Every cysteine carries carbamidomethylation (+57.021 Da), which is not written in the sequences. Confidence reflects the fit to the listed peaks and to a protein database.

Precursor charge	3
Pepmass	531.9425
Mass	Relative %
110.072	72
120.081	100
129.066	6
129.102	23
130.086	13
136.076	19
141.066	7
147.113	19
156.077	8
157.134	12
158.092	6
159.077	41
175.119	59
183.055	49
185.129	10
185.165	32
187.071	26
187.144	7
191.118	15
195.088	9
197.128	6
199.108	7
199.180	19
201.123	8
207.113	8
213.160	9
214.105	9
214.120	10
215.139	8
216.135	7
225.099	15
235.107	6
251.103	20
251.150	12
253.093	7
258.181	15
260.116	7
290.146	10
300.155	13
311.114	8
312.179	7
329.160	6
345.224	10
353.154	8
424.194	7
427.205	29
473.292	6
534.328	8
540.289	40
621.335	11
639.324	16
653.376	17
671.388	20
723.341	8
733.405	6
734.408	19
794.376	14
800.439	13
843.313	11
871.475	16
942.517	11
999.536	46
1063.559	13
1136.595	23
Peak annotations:
* 175.119 = y1
* 290.146 = y2
* 427.205 = y3
* 214.105 = y3^2
* 540.289 = y4
* 653.376 = y5
* 800.439 = y6
* 871.475 = y7
* 942.517 = y8
* 999.536 = y9
* 1136.595 = y10
* 187.071 = b2
* 300.155 = b3
* 723.341 = b8
* 794.376 = b9
* 158.092 = y1-NH3
* 639.324 = y12-NH3^2
* 159.077 = a2
* 129.066 = internal-GA
* 157.134 = internal-AL-CO
* 185.129 = internal-AL
* 195.088 = internal-HG
* 225.099 = internal-SH
* 251.150 = internal-LH
* 253.093 = internal-HD
* 353.154 = internal-ASHG
* 110.072 = imm H
* 120.081 = imm F
Interpretation: DALASHGAAFLLHDR 0.99
Mods: none; Calculated mass: 1592.8059 Da; Precursor mass error: -0.2 ppm; Share of listed intensity explained: 59%; Cleavages seen: 12 of 14; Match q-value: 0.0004

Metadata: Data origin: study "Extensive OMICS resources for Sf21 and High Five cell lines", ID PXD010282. Species listed for the study: Spodoptera frugiperda and Trichoplusia ni. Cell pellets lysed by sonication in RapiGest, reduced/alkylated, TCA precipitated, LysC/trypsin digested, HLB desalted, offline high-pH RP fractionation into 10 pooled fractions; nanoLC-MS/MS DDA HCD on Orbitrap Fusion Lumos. Sample conditions: strain: Sf21; material: cells; extract: tryptic peptides, high pH reversed-phase prefractionated; method: MaxQuant Andromeda peak list, HCD FTMS. Peptides were produced with trypsin as the protease. Where isotope peaks gave a fragment's charge, it was converted to its singly charged m/z.